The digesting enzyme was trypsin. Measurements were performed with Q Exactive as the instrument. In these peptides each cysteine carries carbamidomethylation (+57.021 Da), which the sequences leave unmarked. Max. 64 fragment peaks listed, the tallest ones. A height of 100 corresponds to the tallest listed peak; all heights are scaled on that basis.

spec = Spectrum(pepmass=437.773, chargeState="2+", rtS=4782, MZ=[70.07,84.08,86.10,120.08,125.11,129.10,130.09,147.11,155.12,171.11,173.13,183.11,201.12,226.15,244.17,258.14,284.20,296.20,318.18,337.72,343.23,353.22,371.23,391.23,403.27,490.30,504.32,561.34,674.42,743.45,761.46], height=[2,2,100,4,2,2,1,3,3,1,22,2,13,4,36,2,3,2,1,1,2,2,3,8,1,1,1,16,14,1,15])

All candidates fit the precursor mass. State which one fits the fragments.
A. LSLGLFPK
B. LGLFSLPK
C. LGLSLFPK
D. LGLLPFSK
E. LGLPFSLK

Best fit: A

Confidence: 99%
Peak identities: 147.11 y1; 244.17 y2; 391.23 y3; 504.32 y4; 561.34 y5; 674.42 y6; 337.72 y6 2+; 761.46 y7; 201.12 b2; 371.23 b4; 129.10 y1-H2O; 130.09 y1-NH3; 226.15 y2-H2O; 743.45 y7-H2O; 183.11 b2-H2O; 296.20 b3-H2O; 353.22 b4-H2O; 173.13 a2; 343.23 a4; 171.11 int LG; 258.14 int SLG; 284.20 int LGL; 318.18 int GLF; 70.07 immonium P; 84.08 immonium K-NH3; 86.10 immonium L/I; 120.08 immonium F